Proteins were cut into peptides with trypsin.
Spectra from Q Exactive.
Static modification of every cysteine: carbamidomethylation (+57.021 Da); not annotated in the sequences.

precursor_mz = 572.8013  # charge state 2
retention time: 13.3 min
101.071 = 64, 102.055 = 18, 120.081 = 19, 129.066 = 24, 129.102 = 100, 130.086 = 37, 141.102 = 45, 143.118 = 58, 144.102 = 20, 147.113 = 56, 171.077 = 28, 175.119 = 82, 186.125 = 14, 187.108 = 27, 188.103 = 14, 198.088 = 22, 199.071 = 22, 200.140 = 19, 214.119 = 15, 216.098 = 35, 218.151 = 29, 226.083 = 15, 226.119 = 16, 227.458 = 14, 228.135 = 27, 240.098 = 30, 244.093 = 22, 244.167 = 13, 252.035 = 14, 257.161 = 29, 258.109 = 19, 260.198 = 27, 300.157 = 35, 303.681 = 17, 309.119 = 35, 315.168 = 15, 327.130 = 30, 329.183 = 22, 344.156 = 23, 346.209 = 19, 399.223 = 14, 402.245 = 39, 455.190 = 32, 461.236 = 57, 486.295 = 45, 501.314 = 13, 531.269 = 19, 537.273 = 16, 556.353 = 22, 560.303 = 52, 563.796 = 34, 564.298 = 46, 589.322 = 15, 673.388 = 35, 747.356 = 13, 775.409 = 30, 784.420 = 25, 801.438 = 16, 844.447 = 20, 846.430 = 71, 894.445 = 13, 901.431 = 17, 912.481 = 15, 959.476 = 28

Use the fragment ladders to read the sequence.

The precursor at m/z 572.8013, charge 2+, has a neutral mass of 1143.588 Da.

Reading from the C-terminal end, the y series starts at water plus a proton (19.018):
y1 147.113: +128.095 = K
y2 218.151: +71.038 = A
y3 346.209: +128.058 = Q
y4 461.236: +115.027 = D
y5 560.303: +99.067 = V
y6 673.388: +113.085 = L/I
Mass difference, last y ion to MH+: 471.21 = a gap, not read here

Starting from a proton (1.007), the b series reads from the N-terminus:
b2 216.098: +215.091 = a gap that may be N + T, or Q + S (this step gives no order)
b3 344.156: +128.058 = Q

b 344.156 plus y 673.388 differs from the neutral mass plus two protons by 128.06 = Q

That gives <gap 215.091>QQLVDQAK; these steps do not settle the rest. Read L as L or I.

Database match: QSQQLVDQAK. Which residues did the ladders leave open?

Gap 215.091 -> QS (215.091)
Peptide mass: 1143.588 Da (calculated).

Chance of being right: 99%
Fragment ions: y1 147.113, y2 218.151, y3 346.209, y4 461.236, y5 560.303, y6 673.388, b2 216.098, b3 344.156, y1-H2O 129.102, y1-NH3 130.086, y2-H2O 200.140, y3-NH3 329.183, y7-NH3 784.420, y8-NH3 912.481, b2-H2O 198.088, b2-NH3 199.071, b3-NH3 327.130, b4-NH3 455.190, a1 101.071, a2 188.103, precursor-H2O 2+ 563.796, precursor-H2O 2+ iso1 564.298